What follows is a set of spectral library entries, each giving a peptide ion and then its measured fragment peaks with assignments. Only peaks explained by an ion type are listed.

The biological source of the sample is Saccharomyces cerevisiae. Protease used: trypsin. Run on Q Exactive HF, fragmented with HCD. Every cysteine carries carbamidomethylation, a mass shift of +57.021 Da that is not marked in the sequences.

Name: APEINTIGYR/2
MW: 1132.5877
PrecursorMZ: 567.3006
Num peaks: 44
102.06 14 imm E
136.08 16 imm Y
141.10 58 a2+
143.12 11 IG-CO internal
158.09 6 y1-NH3+
169.10 55 b2+
171.11 14 IG internal
175.12 28 y1+
187.14 11 TI-CO internal
197.13 12 TI-H2O internal
199.11 46 PE-CO internal
215.14 18 TI internal
216.10 9 NT internal
225.12 3 EI-H2O internal
227.10 76 PE internal
228.13 5 IN internal
243.13 5 EI internal
270.14 8 a3+
280.13 7 b3-H2O+
298.14 54 b3+
311.17 5 INT-H2O internal
321.16 5 y2-NH3+
329.18 4 INT internal
338.18 5 y2+
340.19 18 PEI internal
378.18 6 y3-NH3+
383.23 11 a4+
395.20 32 y3+
411.22 6 b4+
454.23 4 PEIN internal
491.26 4 y4-NH3+
508.29 23 y4+
522.78 9 y9-H2O++
523.27 12 y9-NH3++
531.78 52 y9++
609.34 31 y5+
705.36 5 y6-H2O+
706.35 11 y6-NH3+
723.38 100 y6+
836.46 88 y7+
947.50 14 y8-H2O+
948.48 10 y8-NH3+
965.51 79 y8+
1062.56 9 y9+
Probability correct: 0.99

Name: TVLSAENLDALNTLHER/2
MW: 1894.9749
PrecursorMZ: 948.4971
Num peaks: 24
110.07 13 imm H
173.13 44 a2+
175.12 54 y1+
201.12 100 b2+
314.21 14 b3+
339.17 28 ENL-H2O internal
357.18 86 ENL internal
441.22 24 y3+
472.28 28 b5+
655.36 13 y5+
769.40 32 y6+
848.44 17 y15++
882.48 23 y7+
939.50 43 precursor-H2O++
939.99 42 precursor-NH3++
953.52 50 y8+
1068.54 70 y9+
1181.62 34 y10+
1295.67 43 y11+
1406.70 34 y12-H2O+
1407.70 48 y12-NH3+
1424.71 35 y12+
1582.79 30 y14+
1695.88 12 y15+
Probability correct: 0.99